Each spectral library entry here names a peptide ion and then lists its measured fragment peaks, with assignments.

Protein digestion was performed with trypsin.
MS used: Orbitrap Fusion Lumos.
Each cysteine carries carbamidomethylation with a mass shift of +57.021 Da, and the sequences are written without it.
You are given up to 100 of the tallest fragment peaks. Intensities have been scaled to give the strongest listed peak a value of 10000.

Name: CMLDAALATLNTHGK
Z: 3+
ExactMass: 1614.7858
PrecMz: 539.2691
ms2:
  - [104.053, 195, "imm. M"]
  - [110.071, 512, "imm. H"]
  - [116.016, 193]
  - [129.102, 204, "y1-H2O"]
  - [133.043, 1362, "a1"]
  - [145.097, 264, "int AT-CO"]
  - [157.133, 583, "int AL-CO"]
  - [159.076, 289, "int DA-CO"]
  - [173.074, 466]
  - [173.092, 304, "int AT"]
  - [185.128, 515, "int AL"]
  - [187.071, 789, "int DA"]
  - [187.144, 864, "int TL-CO"]
  - [195.087, 350, "int HG"]
  - [199.053, 951]
  - [201.069, 319]
  - [201.123, 235, "int LD-CO"]
  - [204.134, 1169, "y2"]
  - [215.139, 248, "int TL"]
  - [216.080, 6177]
  - [217.136, 358]
  - [229.118, 1035, "int LD"]
  - [233.165, 223]
  - [239.114, 341, "int TH"]
  - [247.057, 301]
  - [256.165, 350, "int AAL"]
  - [258.108, 1925, "int DAA"]
  - [264.083, 3154, "a2"]
  - [268.165, 278]
  - [292.078, 2435, "b2"]
  - [300.155, 1660, "int LDA"]
  - [303.111, 337]
  - [323.182, 415, "y3-H2O"]
  - [325.187, 219]
  - [341.193, 3162, "y3"]
  - [353.156, 229, "int NTH"]
  - [360.158, 457, "int MLD"]
  - [371.192, 2012, "int LDAA"]
  - [388.186, 266]
  - [389.143, 231]
  - [405.161, 1212, "b3"]
  - [418.138, 311]
  - [424.231, 207, "y4-H2O"]
  - [431.189, 451]
  - [434.155, 212]
  - [442.239, 1892, "y4"]
  - [458.170, 307]
  - [466.240, 284, "int LNTH"]
  - [477.773, 414, "y9++"]
  - [478.144, 306]
  - [484.282, 332]
  - [502.238, 573]
  - [503.163, 296]
  - [520.188, 1274, "b4"]
  - [546.204, 380]
  - [549.179, 847]
  - [556.283, 4763, "y5"]
  - [563.230, 337, "a5"]
  - [567.290, 519]
  - [571.253, 417]
  - [573.210, 1124, "b5-H2O"]
  - [586.266, 433]
  - [591.225, 1759, "b5"]
  - [610.331, 387]
  - [617.242, 475]
  - [620.315, 358]
  - [624.308, 292]
  - [634.264, 707, "a6"]
  - [638.327, 589]
  - [642.312, 222]
  - [644.247, 1342, "b6-H2O"]
  - [651.355, 272, "y6-H2O"]
  - [652.344, 330, "y6-NH3"]
  - [662.262, 4607, "b6"]
  - [669.367, 4768, "y6"]
  - [695.348, 395]
  - [713.358, 190]
  - [730.332, 253]
  - [752.399, 1414, "y7-H2O"]
  - [757.330, 420, "b7-H2O"]
  - [770.415, 9229, "y7"]
  - [775.345, 1252, "b7"]
  - [780.401, 490]
  - [805.430, 188]
  - [806.419, 284]
  - [823.439, 3308, "y8-H2O"]
  - [835.435, 483]
  - [841.451, 10000, "y8"]
  - [846.387, 193, "b8"]
  - [929.418, 342, "b9-H2O"]
  - [936.523, 1481, "y9-H2O"]
  - [954.535, 2573, "y9"]
  - [1007.561, 217, "y10-H2O"]
  - [1025.573, 1176, "y10"]
  - [1078.594, 533, "y11-H2O"]
  - [1096.606, 321, "y11"]
  - [1193.622, 264, "y12-H2O"]
  - [1211.631, 950, "y12"]
  - [1306.705, 273, "y13-H2O"]
  - [1324.716, 381, "y13"]
Probability: 0.99

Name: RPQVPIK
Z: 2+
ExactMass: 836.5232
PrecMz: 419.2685
ms2:
  - [101.070, 135, "imm. Q"]
  - [110.071, 1143]
  - [112.087, 131, "imm. R-NH3"]
  - [129.102, 2292, "y1-H2O"]
  - [130.086, 2678, "y1-NH3"]
  - [136.074, 118]
  - [142.122, 179]
  - [143.117, 131]
  - [147.112, 2883, "y1"]
  - [150.104, 108]
  - [157.109, 145]
  - [169.133, 179, "int VP-CO"]
  - [171.112, 132]
  - [175.118, 515]
  - [183.149, 827, "int PI-CO"]
  - [187.144, 1001]
  - [188.741, 142]
  - [191.612, 353]
  - [195.086, 171]
  - [197.128, 281, "int VP"]
  - [209.138, 177]
  - [211.143, 323, "int PI"]
  - [215.038, 128]
  - [215.138, 453]
  - [241.147, 600, "b4++"]
  - [254.160, 294, "b2"]
  - [255.143, 257]
  - [260.197, 326, "y2"]
  - [272.170, 682]
  - [274.082, 127]
  - [289.673, 623, "b5++"]
  - [325.186, 212, "int PQV"]
  - [332.215, 155]
  - [339.241, 147, "y3-H2O"]
  - [357.248, 848, "y3"]
  - [382.218, 2377, "b3"]
  - [409.225, 301]
  - [422.238, 206, "int PQVP"]
  - [436.268, 208]
  - [453.293, 3640, "a4"]
  - [464.258, 396, "b4-NH3"]
  - [481.287, 10000, "b4"]
  - [510.276, 1726]
  - [561.315, 180, "b5-NH3"]
  - [578.344, 319, "b5"]
  - [623.359, 1654]
  - [645.420, 263]
  - [646.397, 699]
  - [663.429, 6074, "a6"]
  - [691.422, 2627, "b6"]
  - [699.364, 542]
  - [708.458, 272]
  - [709.444, 299]
  - [724.411, 1718]
  - [837.529, 3906, "precursor"]
Probability: 0.85
Other contenders: RPNLPLK, probability 0.05

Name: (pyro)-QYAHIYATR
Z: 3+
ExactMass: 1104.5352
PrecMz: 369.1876
ms2:
  - [101.071, 196, "imm. Q"]
  - [110.062, 188]
  - [110.071, 3733, "imm. H"]
  - [112.087, 218, "imm. R-NH3"]
  - [113.071, 175]
  - [115.086, 303]
  - [116.070, 261]
  - [119.049, 289]
  - [120.080, 337]
  - [125.107, 264]
  - [129.102, 1170]
  - [130.086, 480]
  - [136.075, 10000, "imm. Y"]
  - [142.122, 1173]
  - [144.076, 377]
  - [145.097, 169]
  - [147.044, 242]
  - [147.113, 609]
  - [152.107, 704]
  - [158.092, 1171, "y1-NH3"]
  - [159.091, 423]
  - [165.114, 160]
  - [166.061, 186]
  - [167.081, 320]
  - [169.133, 237]
  - [173.092, 265]
  - [175.119, 3345, "y1"]
  - [181.109, 702]
  - [182.127, 199]
  - [183.149, 619]
  - [187.144, 1553]
  - [192.076, 457]
  - [197.128, 224]
  - [200.139, 278]
  - [202.084, 428]
  - [204.134, 318]
  - [207.112, 436]
  - [209.102, 1142]
  - [210.123, 322]
  - [211.144, 233]
  - [212.956, 1362]
  - [215.138, 376]
  - [216.134, 537]
  - [223.154, 443]
  - [227.613, 3755]
  - [227.638, 258]
  - [230.966, 2517]
  - [232.140, 171]
  - [234.122, 188]
  - [234.144, 1436]
  - [235.108, 467]
  - [241.611, 882]
  - [242.110, 208]
  - [242.151, 674]
  - [246.124, 2166]
  - [247.105, 1001, "a2"]
  - [249.099, 188]
  - [249.159, 1741]
  - [259.139, 1349, "y2-NH3"]
  - [274.118, 3047]
  - [276.166, 832, "y2"]
  - [290.970, 446]
  - [294.647, 392]
  - [305.160, 793]
  - [322.186, 786, "int AHI"]
  - [330.177, 366, "y3-NH3"]
  - [333.212, 844]
  - [341.219, 206]
  - [345.155, 3997]
  - [347.203, 3577, "y3"]
  - [380.708, 361, "y6++"]
  - [402.178, 219]
  - [419.204, 416]
  - [432.259, 275]
  - [436.230, 515]
  - [443.262, 542]
  - [444.243, 1143]
  - [454.218, 2456]
  - [455.210, 1394]
  - [461.271, 523]
  - [482.214, 2258]
  - [483.204, 1492]
  - [492.255, 249, "y4-H2O"]
  - [493.243, 531, "y4-NH3"]
  - [505.251, 201]
  - [506.232, 262]
  - [510.176, 172]
  - [510.265, 7036, "y4"]
  - [523.261, 6470]
  - [568.289, 218, "a5"]
  - [574.357, 949]
  - [580.281, 410]
  - [588.286, 538]
  - [590.254, 203]
  - [596.287, 185, "b5"]
  - [606.298, 590]
  - [607.281, 270]
  - [623.350, 2007, "y5"]
  - [624.307, 6421]
  - [634.289, 853]
Probability: 0.95

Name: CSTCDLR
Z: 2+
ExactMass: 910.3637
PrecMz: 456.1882
ms2:
  - [101.070, 637]
  - [105.046, 228]
  - [106.809, 243]
  - [110.071, 728]
  - [111.054, 611]
  - [112.086, 403, "imm. R-NH3"]
  - [112.913, 311]
  - [115.086, 582]
  - [116.016, 723]
  - [116.070, 525]
  - [120.080, 1325]
  - [122.470, 291]
  - [129.065, 575]
  - [129.102, 2212]
  - [130.085, 1596]
  - [131.117, 1000]
  - [133.043, 4214, "a1"]
  - [147.112, 3203]
  - [148.772, 328]
  - [153.064, 382]
  - [157.059, 934]
  - [158.026, 433]
  - [158.092, 2601, "y1-NH3"]
  - [161.037, 655]
  - [166.059, 390]
  - [166.096, 788]
  - [175.053, 861]
  - [175.119, 5800, "y1"]
  - [177.069, 535]
  - [179.091, 435]
  - [185.037, 435]
  - [191.961, 371]
  - [197.102, 850]
  - [202.063, 804]
  - [203.047, 996]
  - [203.116, 1083]
  - [205.062, 744]
  - [208.071, 895]
  - [212.104, 457]
  - [212.138, 628]
  - [215.112, 430]
  - [218.148, 474]
  - [220.075, 2480, "a2"]
  - [224.516, 422]
  - [225.098, 3437]
  - [229.130, 2873]
  - [231.111, 710]
  - [240.098, 555]
  - [240.132, 586]
  - [244.091, 695]
  - [248.068, 1012, "b2"]
  - [260.194, 1295]
  - [276.063, 475]
  - [288.202, 10000, "y2"]
  - [326.182, 470]
  - [328.127, 845]
  - [328.167, 576]
  - [330.128, 682]
  - [331.104, 658, "b3-H2O"]
  - [354.138, 1038]
  - [356.166, 1503]
  - [358.161, 1070]
  - [359.154, 1097]
  - [378.178, 842]
  - [385.147, 484]
  - [389.142, 479]
  - [403.227, 1505, "y3"]
  - [413.223, 1404]
  - [438.173, 715]
  - [438.237, 524]
  - [439.155, 637]
  - [447.189, 767, "precursor-H2O++"]
  - [447.699, 418]
  - [467.185, 451]
  - [491.201, 497]
  - [508.218, 540]
  - [551.158, 437]
  - [554.218, 2053]
  - [563.259, 3796, "y4"]
  - [606.284, 859]
  - [607.155, 425]
  - [607.291, 1700]
  - [646.298, 495, "y5-H2O"]
  - [653.283, 1007]
  - [664.306, 6285, "y5"]
  - [688.383, 2122]
  - [715.312, 900]
  - [733.316, 529]
  - [751.335, 4969, "y6"]
  - [763.380, 720]
  - [773.362, 1453]
  - [846.410, 1889]
Probability: 0.99